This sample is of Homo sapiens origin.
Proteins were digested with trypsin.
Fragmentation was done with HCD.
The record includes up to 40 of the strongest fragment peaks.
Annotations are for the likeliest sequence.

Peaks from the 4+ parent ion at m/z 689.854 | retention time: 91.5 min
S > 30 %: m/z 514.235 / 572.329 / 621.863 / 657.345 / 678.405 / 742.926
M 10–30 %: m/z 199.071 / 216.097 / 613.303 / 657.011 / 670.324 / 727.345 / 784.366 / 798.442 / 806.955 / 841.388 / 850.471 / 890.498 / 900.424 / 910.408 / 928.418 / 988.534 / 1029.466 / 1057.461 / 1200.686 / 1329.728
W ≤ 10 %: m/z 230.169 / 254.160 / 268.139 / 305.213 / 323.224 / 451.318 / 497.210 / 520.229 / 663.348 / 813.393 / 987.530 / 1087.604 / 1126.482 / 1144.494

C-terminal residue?
Lysine (K).

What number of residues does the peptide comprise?
Residue count: 24.

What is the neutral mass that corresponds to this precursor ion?
Multiplying (m/z − 1.00728) by 4 gives a neutral mass of 2755.387 Da.

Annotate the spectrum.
{"y1 +K[TMTpro]": 451.318, "y6": 890.498, "y8^2 +PR": 572.329, "y9^2 +V": 621.863, "y10^2 +L": 678.405, "y11^2 +E": 742.926, "y12^2 +Q": 806.955, "y13^2 +S": 850.471, "b4": 514.235, "b5 +V": 613.303, "b6 +G": 670.324, "b7 +G": 727.345, "b8 +G": 784.366, "b9 +G": 841.388, "b10 +S": 928.418, "b11 +E": 1057.461, "b12 +S": 1144.494, "y12-17^2": 798.442, "b2-17": 268.139, "b4-17": 497.210, "b10-18": 910.408, "b11-18^2": 520.229, "b12-18": 1126.482, "a9": 813.393, "a10": 900.424, "a11": 1029.466, "int. SQ": 216.097, "int. PR": 254.160, "whole tag": 305.213}

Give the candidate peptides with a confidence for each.
QRNDVGGGGSESQELVPRPGGNNK[TMTpro], 95%

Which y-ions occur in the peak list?
y1, y6, y8, y9, y10, y11, y12 and y13.

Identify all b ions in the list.
b4, b5, b6, b7, b8, b9, b10, b11 and b12.

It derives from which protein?
Smad nuclear-interacting protein 1 (SNIP1, Q8TAD8), residues 191 to 214.

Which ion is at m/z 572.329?
The identity of the m/z 572.329 peak is y8^2: the last 8 residues (PRPGGNNK), charge 2+.